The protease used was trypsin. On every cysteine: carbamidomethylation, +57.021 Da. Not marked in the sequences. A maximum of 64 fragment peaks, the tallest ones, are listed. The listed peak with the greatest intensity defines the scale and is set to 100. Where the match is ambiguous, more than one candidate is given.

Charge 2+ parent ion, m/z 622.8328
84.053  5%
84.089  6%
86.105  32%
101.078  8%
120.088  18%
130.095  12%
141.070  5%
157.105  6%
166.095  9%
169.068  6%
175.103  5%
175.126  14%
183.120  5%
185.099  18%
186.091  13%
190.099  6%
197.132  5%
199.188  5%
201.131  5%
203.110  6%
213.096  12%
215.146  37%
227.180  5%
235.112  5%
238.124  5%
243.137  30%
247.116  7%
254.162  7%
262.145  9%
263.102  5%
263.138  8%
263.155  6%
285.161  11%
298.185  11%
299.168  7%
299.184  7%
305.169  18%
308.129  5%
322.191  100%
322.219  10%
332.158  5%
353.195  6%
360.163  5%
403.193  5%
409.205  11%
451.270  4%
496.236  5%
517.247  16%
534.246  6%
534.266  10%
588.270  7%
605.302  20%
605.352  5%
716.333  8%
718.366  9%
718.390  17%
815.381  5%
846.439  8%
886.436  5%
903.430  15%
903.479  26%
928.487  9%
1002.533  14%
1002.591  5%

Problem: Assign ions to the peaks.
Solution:
y2 +FR: 322.191
y4 +PD: 534.266
y5 +A: 605.302
y6 +L: 718.390
y7 +Q: 846.439
y8 +G: 903.479
y9 +V: 1002.533
b2 +LE: 243.137
y1-H2O: 157.105
y2-NH3: 305.169
y4-NH3: 517.247
y5-NH3: 588.270
y8-NH3: 886.436
a2: 215.146
GQ internal: 186.091
DF-CO internal: 235.112
DF internal: 263.102
VGQ internal: 285.161
GQL internal: 299.168

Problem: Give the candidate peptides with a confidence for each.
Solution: LEVGQLAPDFR
Estimated confidence: 0.99
Probably co-isolated: TTLLVYGSFDK, 2+, precursor 622.33. Ions: y2 262.145, y3 409.205, y4 496.236, y6 716.333, y8 928.487